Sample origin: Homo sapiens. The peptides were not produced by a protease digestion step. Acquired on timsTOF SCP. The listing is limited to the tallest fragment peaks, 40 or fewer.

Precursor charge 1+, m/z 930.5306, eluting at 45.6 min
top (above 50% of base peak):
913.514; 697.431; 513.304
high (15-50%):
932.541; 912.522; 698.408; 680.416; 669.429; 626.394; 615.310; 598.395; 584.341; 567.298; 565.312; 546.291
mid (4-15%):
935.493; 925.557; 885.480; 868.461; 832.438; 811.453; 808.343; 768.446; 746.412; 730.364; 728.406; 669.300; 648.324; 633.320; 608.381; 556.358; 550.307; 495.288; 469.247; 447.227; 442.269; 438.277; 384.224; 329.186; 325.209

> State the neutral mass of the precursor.
Multiplying (m/z − 1.00728) by 1 gives a neutral mass of 929.523 Da.

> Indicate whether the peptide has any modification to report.
No, none.

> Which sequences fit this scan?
{"ALLSAGLANT": 0.99}

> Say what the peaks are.
329.19 int(LSAG); 438.28 b5-H2O; 495.29 b6-H2O; 513.30 b6; 546.29 y6; 598.40 a7; 608.38 b7-H2O; 615.31 y7-H2O; 626.39 b7; 633.32 y7; 669.43 a8; 697.43 b8; 728.41 y8-H2O; 746.41 y8; 811.45 b9; 912.52 prec-H2O; 913.51 prec-NH3

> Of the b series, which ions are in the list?
b6, b7, b8 and b9.

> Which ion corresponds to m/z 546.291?
It is y6 at m/z 546.291: the last 6 residues (AGLANT), charge 1+.

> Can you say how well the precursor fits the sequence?
Calculation gives m/z 930.5255, hence an error of +5.5 ppm.